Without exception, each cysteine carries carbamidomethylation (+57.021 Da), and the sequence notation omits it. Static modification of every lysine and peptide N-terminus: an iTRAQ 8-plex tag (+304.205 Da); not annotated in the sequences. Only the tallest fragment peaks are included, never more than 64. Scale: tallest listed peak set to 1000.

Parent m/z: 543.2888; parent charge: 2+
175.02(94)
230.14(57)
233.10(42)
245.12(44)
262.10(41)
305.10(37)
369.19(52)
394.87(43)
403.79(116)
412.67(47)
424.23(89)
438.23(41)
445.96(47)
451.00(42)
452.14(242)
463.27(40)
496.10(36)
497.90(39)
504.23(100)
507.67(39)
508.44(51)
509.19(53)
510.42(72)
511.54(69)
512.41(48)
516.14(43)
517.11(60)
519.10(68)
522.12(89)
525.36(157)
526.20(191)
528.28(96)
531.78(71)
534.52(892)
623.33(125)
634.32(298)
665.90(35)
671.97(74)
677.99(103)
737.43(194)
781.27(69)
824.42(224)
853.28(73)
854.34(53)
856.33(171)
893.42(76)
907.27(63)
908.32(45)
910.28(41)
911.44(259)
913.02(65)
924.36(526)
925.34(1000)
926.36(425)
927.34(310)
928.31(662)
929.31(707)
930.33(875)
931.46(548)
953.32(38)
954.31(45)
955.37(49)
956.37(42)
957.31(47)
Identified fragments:
175.02  y1
262.10  y2
463.27  y4
634.32  y6
452.14  b1
623.33  b3
737.43  b4
824.42  b5
911.44  b6
245.12  y2-NH3
893.42  b6-H2O
424.23  a1
534.52  parent-H2O^2
Likeliest peptide: FGNNSSR
Certainty: confident
Formula: C38[13C]7H72N15[15N]O15; Theoretical neutral mass: 1084.5568 Da; Precursor mass error: +5.7 ppm; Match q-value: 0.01; Protein's organism: Saccharomyces cerevisiae; Order taken from the database: G2-N3

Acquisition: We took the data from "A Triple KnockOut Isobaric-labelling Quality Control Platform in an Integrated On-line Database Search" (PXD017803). Origin (species): Saccharomyces cerevisiae. The study presents a quality control platform for isobaric-tag (TMTpro) quantification built on a Triple Knock-Out yeast digest standard, in which knockout channels reveal ratio compression from ion interference. Labelled standard digests are acquired with different acquisition methods to compare interference and instrument performance. The digesting enzyme was trypsin. The peptide ions were fragmented by CID. Fragments were measured at unit resolution, so match them within 0.5 m/z.